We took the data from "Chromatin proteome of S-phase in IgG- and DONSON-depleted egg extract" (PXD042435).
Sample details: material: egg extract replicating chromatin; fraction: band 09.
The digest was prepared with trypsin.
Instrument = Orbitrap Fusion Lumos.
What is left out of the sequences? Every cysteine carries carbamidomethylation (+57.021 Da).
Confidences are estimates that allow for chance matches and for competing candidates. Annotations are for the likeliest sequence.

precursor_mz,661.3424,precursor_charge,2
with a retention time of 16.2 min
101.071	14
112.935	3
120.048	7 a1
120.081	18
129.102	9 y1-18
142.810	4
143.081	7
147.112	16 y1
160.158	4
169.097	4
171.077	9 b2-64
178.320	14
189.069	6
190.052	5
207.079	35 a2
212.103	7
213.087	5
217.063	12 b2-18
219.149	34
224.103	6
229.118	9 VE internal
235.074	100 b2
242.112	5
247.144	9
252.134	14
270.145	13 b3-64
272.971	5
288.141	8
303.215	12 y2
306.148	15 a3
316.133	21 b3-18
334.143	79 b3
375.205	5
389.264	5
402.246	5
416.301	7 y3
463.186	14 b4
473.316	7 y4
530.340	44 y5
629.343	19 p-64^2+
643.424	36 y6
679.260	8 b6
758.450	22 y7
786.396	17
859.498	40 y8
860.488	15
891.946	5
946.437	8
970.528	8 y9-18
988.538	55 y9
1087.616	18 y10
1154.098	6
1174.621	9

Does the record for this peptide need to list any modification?
Yes, this peptide carries oxidation on M1.

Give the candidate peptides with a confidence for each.
M(+15.99)SVETDIGGLRK (99%)

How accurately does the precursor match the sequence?
The theoretical m/z is 661.3427, which gives an error of -0.4 ppm.

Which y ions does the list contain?
y1, y2, y3, y4, y5, y6, y7, y8, y9 and y10.

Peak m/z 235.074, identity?
The peak at m/z 235.074 is the ion b2, which here means the first 2 residues (MS), charge 1+.

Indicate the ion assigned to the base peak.
The ion at m/z 235.074 is b2, corresponding to the first 2 residues (MS), charge 1+.